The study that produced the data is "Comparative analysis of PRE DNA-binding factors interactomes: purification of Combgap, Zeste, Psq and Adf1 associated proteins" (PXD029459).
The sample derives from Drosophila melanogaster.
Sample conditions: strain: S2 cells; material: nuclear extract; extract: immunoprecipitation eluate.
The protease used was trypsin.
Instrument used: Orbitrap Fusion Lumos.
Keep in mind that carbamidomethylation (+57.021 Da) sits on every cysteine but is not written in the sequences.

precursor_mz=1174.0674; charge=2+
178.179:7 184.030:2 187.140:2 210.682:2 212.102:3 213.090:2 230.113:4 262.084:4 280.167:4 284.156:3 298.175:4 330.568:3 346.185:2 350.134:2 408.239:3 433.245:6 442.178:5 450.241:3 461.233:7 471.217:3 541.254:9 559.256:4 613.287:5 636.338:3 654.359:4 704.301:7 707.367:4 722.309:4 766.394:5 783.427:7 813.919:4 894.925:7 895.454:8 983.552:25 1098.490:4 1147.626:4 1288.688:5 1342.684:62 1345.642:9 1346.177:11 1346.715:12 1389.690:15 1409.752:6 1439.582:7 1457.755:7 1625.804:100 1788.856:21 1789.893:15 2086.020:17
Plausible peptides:
- CTPTVYPADPFDPVEDAAILR [0.90]
Elemental formula: C105H159N25O34S | Calculated mass: 2346.1202 Da | Mass error: +0.0 ppm | Explained intensity: 62% | Bond coverage: 6 of 20 | Protein match: Annexin B9 (AnxB9, P22464) | Position in protein: 11-31 | Taxon: Drosophila melanogaster | Order not fixed by the main ion series: C1-T2, P3-V5, P7-A8, P10-D12, P13-R21
Peak annotations: b2+ 262.084, int PTV 298.175, b4-H2O+ 442.178, int PTVY 461.233, b5-H2O+ 541.254, b5+ 559.256, b6-H2O+ 704.301, b6+ 722.309, y16++ 894.925, y9+ 983.552, y12+ 1342.684, y13+ 1457.755, y15+ 1625.804, y16+ 1788.856, y19+ 2086.020